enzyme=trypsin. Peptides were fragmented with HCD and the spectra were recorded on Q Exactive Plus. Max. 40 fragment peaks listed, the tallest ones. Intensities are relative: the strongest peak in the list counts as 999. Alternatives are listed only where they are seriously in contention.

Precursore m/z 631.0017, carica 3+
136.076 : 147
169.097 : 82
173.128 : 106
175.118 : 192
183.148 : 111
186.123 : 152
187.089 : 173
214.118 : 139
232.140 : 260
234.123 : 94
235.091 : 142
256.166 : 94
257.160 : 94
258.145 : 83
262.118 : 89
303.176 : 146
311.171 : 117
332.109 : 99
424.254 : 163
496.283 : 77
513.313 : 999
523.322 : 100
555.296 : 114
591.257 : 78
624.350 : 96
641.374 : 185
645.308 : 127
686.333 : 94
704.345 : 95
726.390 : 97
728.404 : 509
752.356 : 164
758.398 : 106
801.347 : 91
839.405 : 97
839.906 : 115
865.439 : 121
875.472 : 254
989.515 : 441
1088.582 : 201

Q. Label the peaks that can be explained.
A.
y1 +R: 175.12
y2 +G: 232.14
y3 +A: 303.18
y5 +PI: 513.31
y5++: 257.16
y6 +Q: 641.37
y7 +S: 728.40
y8 +F: 875.47
y9 +N: 989.52
y10 +V: 1088.58
b6: 591.26
b7 +L: 704.35
y5-NH3: 496.28
y6-NH3: 624.35
b3-H2O: 332.11
b7-H2O: 686.33
a2: 235.09
internal-VN-CO: 186.12
internal-VN: 214.12
internal-NF-CO: 234.12
internal-AAL: 256.17
internal-SVA: 258.15
internal-NF: 262.12

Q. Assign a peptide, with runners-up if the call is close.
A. {"MMSVAALVVNFSQPIAGR": 0.99}

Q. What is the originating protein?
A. Neurolysin, mitochondrial (Nln, Q91YP2), residues 466 to 483.

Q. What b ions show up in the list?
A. b6 and b7.

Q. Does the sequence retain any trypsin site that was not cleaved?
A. None present.

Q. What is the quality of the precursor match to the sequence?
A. The calculated value is m/z 631.0025, and the resulting error is -1.2 ppm.